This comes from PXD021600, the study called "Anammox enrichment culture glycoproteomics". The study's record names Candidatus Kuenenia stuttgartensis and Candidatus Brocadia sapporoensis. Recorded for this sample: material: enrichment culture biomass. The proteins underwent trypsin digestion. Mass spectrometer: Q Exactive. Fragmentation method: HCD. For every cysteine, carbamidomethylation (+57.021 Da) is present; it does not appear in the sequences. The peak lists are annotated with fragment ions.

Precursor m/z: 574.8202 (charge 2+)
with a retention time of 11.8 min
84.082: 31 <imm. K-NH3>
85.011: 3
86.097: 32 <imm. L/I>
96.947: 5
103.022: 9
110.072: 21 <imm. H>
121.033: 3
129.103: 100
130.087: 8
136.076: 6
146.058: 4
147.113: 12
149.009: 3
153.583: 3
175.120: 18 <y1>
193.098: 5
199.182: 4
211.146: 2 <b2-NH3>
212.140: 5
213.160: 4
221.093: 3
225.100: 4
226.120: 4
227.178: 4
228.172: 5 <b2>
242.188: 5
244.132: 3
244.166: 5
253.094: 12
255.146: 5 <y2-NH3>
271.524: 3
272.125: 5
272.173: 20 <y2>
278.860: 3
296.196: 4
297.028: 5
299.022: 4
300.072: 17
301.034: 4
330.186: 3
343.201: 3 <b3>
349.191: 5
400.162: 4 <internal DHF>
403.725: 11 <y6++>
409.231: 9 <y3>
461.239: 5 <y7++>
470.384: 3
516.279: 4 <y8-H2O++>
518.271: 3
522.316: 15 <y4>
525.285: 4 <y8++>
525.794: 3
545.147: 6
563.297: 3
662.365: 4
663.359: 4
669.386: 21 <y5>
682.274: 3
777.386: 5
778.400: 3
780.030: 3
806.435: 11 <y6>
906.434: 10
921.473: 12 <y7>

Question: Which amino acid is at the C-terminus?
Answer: Arginine [R].

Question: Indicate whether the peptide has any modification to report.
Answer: No modification to report.

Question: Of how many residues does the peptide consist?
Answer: Its length is 9 residues.

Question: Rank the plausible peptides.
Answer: VKDHFLHPR - 99%

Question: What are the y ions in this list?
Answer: y1, y2, y3, y4, y5, y6, y7 and y8.